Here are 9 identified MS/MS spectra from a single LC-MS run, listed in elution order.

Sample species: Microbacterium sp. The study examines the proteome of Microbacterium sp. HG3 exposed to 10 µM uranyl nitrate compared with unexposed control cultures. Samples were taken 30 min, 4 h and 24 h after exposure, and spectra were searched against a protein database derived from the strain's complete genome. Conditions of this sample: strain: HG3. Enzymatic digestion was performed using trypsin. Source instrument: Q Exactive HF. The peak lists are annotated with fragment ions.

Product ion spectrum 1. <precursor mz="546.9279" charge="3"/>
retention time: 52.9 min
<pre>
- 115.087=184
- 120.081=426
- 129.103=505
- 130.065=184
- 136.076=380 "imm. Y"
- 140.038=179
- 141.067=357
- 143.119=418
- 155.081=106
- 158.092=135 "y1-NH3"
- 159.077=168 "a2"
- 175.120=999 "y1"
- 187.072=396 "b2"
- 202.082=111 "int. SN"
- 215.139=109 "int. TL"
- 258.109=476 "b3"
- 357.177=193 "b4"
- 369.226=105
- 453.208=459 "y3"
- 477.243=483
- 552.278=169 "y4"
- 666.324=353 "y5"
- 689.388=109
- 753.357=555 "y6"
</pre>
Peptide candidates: {"ADAVADETLSNVYDR": 0.99}
PTMs: none
Cleavages seen: 8 of 14
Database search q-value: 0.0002

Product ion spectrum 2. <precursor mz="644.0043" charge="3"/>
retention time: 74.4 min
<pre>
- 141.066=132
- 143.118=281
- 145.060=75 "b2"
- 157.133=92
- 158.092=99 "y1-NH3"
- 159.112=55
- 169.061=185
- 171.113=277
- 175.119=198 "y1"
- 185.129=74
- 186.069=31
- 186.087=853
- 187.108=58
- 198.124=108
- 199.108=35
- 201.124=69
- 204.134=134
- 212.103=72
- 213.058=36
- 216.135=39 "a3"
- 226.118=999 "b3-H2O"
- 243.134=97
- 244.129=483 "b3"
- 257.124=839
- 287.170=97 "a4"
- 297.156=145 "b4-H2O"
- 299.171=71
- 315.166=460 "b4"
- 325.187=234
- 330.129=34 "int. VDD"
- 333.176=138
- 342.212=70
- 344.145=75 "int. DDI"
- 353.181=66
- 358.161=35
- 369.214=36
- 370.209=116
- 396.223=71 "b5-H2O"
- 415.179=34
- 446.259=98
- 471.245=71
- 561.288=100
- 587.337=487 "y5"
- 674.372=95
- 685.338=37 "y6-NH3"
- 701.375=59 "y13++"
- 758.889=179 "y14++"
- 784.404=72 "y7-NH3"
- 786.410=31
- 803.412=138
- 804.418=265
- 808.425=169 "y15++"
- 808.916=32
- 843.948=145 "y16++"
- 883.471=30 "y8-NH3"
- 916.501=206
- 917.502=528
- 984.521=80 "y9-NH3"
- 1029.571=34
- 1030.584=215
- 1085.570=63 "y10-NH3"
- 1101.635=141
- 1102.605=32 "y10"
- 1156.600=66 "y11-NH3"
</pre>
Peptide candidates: {"GSVAVDDIATTVVDAANRR": 0.90}
PTMs: none
Cleavages seen: 8 of 18
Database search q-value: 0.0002
Apparently also in the isolation window: ANALLELDIEGK/2 at m/z 643.35, with b2 186.087, y2 204.134, b3 257.124, y3 333.176, b4 370.209, y4 446.259, y5 561.288, y6 674.372, y7 803.412, y8 916.501

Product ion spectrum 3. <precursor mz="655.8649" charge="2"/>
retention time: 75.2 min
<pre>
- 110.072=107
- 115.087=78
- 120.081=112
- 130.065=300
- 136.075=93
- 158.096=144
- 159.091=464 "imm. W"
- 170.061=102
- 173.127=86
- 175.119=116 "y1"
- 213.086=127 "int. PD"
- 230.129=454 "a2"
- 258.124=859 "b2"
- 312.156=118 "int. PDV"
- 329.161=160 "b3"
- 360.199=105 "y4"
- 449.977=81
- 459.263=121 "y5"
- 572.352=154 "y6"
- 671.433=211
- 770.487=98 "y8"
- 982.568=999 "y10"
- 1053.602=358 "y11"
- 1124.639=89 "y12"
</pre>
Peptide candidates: {"WAAPDVVLVAGGR": 0.99}
PTMs: none
Cleavages seen: 8 of 12
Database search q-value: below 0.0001

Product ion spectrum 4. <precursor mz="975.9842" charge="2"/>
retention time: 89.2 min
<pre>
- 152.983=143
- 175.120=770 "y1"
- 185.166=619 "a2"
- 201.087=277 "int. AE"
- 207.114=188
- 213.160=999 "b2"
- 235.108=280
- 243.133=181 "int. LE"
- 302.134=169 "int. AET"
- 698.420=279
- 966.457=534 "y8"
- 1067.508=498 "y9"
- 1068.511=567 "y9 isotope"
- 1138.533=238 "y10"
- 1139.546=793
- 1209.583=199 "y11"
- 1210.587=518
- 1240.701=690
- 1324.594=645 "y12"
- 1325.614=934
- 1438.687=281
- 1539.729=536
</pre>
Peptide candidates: {"VLAETLDAATGTFLEEDR": 0.90}
PTMs: none
Cleavages seen: 7 of 17
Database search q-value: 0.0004

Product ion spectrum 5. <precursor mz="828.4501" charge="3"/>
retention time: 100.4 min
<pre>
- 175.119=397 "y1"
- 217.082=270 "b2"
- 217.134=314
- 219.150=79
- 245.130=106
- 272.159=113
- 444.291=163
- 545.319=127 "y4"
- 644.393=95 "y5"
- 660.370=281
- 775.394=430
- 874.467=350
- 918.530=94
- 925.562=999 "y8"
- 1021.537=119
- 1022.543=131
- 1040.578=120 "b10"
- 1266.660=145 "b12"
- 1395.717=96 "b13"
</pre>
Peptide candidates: {"TDLTVRPSLGPEEYPALVAIWR": 0.90}
PTMs: none
Cleavages seen: 8 of 21
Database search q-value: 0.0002

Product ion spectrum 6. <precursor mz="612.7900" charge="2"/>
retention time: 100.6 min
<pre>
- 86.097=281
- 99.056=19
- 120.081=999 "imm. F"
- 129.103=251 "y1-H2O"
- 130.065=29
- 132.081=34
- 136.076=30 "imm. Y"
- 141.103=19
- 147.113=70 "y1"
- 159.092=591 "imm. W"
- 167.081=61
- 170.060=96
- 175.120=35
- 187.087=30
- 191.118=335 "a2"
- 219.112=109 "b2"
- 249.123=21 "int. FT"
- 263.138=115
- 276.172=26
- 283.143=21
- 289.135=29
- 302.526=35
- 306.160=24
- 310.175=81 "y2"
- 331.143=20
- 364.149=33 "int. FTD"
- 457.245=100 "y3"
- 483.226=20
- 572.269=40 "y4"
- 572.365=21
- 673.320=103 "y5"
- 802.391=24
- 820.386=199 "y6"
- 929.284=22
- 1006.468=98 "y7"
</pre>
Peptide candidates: {"FAWFTDFYK": 0.99}
PTMs: none
Cleavages seen: 7 of 8
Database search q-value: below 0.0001

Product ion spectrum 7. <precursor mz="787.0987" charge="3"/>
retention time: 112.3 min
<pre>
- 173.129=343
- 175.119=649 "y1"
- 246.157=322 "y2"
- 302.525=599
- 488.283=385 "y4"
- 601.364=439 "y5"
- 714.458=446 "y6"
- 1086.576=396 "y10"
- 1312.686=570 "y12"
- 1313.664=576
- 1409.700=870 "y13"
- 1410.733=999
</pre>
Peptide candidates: {"GTLQVLLAGPPPEDDAALIELAR": 0.90}
PTMs: none
Cleavages seen: 8 of 22
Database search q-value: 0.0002

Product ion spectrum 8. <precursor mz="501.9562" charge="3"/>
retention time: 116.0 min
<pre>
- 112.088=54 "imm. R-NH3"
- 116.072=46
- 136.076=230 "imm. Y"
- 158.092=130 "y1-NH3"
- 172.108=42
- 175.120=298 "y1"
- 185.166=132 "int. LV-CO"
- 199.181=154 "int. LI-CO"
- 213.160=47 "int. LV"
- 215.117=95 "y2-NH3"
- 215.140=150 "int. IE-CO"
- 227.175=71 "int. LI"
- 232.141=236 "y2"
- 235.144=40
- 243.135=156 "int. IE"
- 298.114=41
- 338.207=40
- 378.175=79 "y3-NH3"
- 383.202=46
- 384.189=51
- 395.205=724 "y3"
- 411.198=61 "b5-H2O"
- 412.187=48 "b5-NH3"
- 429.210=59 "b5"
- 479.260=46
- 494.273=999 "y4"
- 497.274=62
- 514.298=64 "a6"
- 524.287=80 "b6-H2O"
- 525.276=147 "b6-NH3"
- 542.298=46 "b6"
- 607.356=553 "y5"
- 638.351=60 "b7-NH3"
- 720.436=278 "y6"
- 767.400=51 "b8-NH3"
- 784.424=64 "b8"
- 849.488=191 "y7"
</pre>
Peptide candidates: {"LGGNSLIELLVYGR": 0.99}
PTMs: none
Cleavages seen: 9 of 13
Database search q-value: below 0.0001

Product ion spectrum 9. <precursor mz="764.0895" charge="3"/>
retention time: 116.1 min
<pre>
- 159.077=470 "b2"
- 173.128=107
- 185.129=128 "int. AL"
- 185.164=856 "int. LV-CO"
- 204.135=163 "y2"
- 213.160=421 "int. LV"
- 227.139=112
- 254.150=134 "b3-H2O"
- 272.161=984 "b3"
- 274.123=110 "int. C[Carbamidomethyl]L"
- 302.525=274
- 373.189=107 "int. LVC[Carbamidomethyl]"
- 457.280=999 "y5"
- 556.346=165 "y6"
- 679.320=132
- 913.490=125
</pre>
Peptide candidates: {"SALVC[Carbamidomethyl]LLAEGHLLIEDVPGVGK": 0.90}
PTMs: carbamidomethylation on C5
Cleavages seen: 5 of 21
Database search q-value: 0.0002